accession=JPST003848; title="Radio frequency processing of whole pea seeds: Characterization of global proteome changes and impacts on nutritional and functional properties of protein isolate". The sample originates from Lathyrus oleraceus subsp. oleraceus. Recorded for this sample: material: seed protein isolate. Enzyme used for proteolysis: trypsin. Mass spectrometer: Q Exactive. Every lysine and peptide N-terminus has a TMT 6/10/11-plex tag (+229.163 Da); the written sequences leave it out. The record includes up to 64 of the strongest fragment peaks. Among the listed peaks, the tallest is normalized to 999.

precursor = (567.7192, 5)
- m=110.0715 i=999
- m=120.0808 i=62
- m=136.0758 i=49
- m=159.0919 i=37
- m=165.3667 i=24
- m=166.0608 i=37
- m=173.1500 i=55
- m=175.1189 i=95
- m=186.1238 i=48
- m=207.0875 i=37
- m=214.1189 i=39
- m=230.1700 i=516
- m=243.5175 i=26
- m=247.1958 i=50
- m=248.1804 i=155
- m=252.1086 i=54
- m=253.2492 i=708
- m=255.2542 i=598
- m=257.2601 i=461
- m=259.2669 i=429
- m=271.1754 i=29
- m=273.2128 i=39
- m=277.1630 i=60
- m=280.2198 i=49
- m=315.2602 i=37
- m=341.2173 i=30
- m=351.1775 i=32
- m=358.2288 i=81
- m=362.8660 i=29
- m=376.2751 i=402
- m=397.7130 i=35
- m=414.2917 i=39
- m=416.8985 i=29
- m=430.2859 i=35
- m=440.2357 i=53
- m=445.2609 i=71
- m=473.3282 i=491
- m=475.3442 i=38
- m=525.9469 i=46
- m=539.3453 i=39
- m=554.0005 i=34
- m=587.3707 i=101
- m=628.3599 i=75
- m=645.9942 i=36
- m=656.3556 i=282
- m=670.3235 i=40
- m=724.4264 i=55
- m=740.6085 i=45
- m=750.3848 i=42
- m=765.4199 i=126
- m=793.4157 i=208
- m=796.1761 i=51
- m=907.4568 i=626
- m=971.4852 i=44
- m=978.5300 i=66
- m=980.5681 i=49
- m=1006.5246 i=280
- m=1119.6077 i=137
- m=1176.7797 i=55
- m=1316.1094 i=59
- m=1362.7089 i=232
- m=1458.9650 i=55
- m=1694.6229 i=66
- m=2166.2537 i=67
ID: QSPGGHNVIWGLHSALNIHNPK
Confidence: 99%
Modifications: only the fixed ones; Elemental formula: C122[13C]8H202N36[15N]2O33; Precursor error: +3.2 ppm; Bonds covered: 12 of 21; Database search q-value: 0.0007; Neutral mass: 2833.560 Da
Assigned peaks: 376.2751: y1 +K, 473.3282: y2 +P, 587.3707: y3 +N, 724.4264: y4 +H, 358.2288: b1 +Q, 445.2609: b2 +S, 656.3556: b5 +PGG, 793.4157: b6 +H, 907.4568: b7 +N, 1006.5246: b8 +V, 1119.6077: b9 +I, 1362.7089: b11 +WG, 628.3599: a5, 765.4199: a6, 978.5300: a8, 186.1238: int. NV-CO, 214.1189: int. NV, 252.1086: int. HN, 341.2173: int. LNI, 351.1775: int. HNV, 110.0715: immonium H, 159.0919: immonium W, 230.1700: tag ion